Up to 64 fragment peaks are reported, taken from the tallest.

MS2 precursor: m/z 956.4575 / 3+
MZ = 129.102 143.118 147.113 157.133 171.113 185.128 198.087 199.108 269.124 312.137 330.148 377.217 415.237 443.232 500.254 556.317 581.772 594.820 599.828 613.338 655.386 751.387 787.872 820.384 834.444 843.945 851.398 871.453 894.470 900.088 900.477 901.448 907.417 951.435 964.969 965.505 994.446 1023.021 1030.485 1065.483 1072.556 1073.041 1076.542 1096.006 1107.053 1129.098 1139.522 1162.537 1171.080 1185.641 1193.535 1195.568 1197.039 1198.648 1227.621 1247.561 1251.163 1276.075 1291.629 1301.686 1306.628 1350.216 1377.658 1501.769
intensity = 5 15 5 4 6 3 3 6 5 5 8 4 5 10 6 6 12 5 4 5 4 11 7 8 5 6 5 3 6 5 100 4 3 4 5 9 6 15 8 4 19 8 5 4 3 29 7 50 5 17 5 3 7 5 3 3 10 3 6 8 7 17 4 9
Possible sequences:
  ALGYMEKPC[Propionamide]EIAQSIPASSPEDFNAK, long shot
Measured neutral mass: 2866.351 Da
Labelled peaks: 147.11 y1, 820.38 y7, 907.42 y8, 994.45 y9, 1065.48 y10, 1162.54 y11, 581.77 y11^2+, 185.13 b2, 1193.54 b10, 1306.63 b11, 1377.66 b12, 129.10 y1-H2O, 787.87 b14-H2O^2+, 157.13 a2

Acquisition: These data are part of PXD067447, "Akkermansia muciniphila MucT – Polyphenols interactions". Sample: Akkermansia muciniphila ATCC BAA-835. Sample conditions: strain: MucT (ATCC BAA-835); material: cells; medium: basal medium; treatment: vehicle control; time: 12 h. The digestion used trypsin. The peptide ions were fragmented by HCD; the mass spectrometer was Orbitrap Exploris 480.